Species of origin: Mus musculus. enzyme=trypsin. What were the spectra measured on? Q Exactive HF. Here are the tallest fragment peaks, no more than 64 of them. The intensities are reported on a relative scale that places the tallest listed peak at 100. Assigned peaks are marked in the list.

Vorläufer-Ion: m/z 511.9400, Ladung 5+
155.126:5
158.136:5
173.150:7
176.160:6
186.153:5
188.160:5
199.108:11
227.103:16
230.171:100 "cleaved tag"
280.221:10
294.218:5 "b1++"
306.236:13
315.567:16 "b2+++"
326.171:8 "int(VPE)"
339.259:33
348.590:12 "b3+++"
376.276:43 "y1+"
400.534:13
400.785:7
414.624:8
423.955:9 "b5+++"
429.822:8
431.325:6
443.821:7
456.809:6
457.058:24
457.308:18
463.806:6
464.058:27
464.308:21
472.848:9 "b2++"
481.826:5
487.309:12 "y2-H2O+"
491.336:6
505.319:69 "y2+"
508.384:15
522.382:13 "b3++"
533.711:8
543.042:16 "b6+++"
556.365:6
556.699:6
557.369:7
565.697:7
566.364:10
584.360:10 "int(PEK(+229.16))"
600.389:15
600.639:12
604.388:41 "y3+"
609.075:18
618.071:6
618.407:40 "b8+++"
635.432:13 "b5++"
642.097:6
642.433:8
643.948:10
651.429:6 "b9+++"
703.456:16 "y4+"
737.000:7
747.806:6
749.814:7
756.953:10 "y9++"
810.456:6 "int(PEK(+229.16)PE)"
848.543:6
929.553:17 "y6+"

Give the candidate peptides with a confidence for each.
(+229.16)-K(+229.16)K(+229.16)VPEK(+229.16)PEVVEK(+229.16), probability 0.99

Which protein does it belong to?
Titin (Ttn, A2ASS6), residues 12697 to 12708.

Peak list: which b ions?
b1, b2, b3, b5, b6, b8 and b9.

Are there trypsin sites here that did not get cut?
The enzyme failed to cut after K1 and K2, giving a count of 2.

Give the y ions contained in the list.
y1, y2, y3, y4, y6 and y9.